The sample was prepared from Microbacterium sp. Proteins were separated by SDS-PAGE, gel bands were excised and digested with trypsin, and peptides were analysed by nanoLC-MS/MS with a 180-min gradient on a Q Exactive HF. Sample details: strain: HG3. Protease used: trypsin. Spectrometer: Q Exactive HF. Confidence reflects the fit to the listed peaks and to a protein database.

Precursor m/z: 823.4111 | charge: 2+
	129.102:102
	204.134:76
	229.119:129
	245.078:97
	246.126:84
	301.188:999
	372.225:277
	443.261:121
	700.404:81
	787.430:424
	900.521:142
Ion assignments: y2 at 204.134 | y3 at 301.188 | y4 at 372.225 | y5 at 443.261 | y8 at 700.404 | y9 at 787.430 | y10 at 900.521 | b2 at 229.119 | y1-H2O at 129.102 | DE internal at 245.078
Candidate peptides:
- IDEDC(+57.02)LLSASVAAPGK	confident
Modified residues: carbamidomethylation on C5
Chemical formula: C69H116N18O26S
Calculated monoisotopic mass: 1644.8029 Da
Intensity explained: 97%
Backbone bonds with an ion: 8 of 15
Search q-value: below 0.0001
Protein match: DNA gyrase subunit A (gyrA, A0ACD4B600)
Position in protein: 708-723
Neutral mass: 1644.808 Da